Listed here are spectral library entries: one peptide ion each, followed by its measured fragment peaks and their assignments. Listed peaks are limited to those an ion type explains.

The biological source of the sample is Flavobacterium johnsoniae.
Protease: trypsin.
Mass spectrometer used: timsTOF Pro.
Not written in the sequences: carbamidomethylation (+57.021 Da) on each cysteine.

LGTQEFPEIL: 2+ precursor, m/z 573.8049
> 374.171: 8.7 internal EFP
> 374.226: 7.7 y3
> 405.177: 8.5 internal QEF
> 471.281: 6.4 y4
> 529.258: 29.2 b5
> 648.332: 17.9 a6
> 658.322: 48.8 b6-H2O
> 676.329: 92.4 b6
> 773.380: 5.7 b7
> 874.432: 8.2 a8
> 884.414: 38.9 b8-H2O
> 902.423: 100.0 b8
> 1015.509: 42.2 b9
Chance of being right: 0.98